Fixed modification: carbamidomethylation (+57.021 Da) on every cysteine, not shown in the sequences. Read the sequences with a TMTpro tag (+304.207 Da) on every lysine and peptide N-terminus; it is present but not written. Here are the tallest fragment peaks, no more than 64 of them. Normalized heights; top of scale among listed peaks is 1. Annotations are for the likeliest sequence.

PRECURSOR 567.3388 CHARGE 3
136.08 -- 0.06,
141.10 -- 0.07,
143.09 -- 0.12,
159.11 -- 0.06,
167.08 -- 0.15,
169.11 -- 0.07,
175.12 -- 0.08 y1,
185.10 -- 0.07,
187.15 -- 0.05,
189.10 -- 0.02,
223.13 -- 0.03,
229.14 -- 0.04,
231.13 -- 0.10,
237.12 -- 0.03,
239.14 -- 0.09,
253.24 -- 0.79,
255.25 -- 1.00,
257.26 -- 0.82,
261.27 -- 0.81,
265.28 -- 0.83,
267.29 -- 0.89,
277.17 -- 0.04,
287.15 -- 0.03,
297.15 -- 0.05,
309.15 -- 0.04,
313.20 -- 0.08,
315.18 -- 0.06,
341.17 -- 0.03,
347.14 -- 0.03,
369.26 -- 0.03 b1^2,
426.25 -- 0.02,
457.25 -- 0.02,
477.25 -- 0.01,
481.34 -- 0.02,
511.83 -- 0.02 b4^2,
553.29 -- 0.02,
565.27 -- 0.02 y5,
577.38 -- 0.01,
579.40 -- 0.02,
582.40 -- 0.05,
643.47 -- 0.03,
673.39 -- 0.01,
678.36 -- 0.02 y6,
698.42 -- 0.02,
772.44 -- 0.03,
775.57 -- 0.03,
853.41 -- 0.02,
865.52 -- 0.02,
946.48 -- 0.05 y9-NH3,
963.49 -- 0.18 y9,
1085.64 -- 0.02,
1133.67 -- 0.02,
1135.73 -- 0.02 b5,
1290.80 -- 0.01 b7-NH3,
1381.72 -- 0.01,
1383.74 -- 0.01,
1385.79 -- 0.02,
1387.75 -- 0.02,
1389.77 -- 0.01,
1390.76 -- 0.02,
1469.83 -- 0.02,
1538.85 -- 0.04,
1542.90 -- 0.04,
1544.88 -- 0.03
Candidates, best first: {"KPSTIATSMR": "50%"}
Observed mass: 1698.995 Da

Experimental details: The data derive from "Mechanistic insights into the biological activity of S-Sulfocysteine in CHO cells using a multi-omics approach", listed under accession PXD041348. Material from Cricetulus griseus was analysed. Proteins were digested with trypsin. Instrument | timsTOF Pro.